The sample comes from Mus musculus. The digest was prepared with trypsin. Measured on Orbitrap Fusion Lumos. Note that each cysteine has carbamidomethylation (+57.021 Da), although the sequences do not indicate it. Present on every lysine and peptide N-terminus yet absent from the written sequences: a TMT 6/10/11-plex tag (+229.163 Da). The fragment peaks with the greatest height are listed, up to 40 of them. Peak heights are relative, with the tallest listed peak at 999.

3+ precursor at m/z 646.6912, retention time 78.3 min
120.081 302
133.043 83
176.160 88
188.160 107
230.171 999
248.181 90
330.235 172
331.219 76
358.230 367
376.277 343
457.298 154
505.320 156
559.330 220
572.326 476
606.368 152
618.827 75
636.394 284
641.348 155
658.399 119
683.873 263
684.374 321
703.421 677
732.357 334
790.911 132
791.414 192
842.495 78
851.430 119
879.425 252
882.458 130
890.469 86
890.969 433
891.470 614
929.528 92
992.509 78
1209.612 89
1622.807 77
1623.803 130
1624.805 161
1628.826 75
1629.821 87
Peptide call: QVDCFLSRPTEK (prob. 99%)
Intensity explained: 61%
Matched peaks:
120.081 302 imm(F)
133.043 83 imm(C(cam))
176.160 88 ?
188.160 107 ?
230.171 999 cleaved tag
248.181 90 ?
330.235 172 a1
331.219 76 ?
358.230 367 b1
376.277 343 y1
457.298 154 b2
505.320 156 y2
559.330 220 ?
572.326 476 b3
606.368 152 y3
618.827 75 ?
636.394 284 ?
641.348 155 ?
658.399 119 ?
683.873 263 y9 2+
684.374 321 y9 2+ M+1
703.421 677 y4
732.357 334 b4
790.911 132 ?
791.414 192 ?
842.495 78 y5-NH3
851.430 119 a5
879.425 252 b5
882.458 130 ?
890.469 86 ?
890.969 433 ?
891.470 614 ?
929.528 92 y6-NH3
992.509 78 b6
1209.612 89 ?
1622.807 77 ?
1623.803 130 ?
1624.805 161 ?
1628.826 75 ?
1629.821 87 ?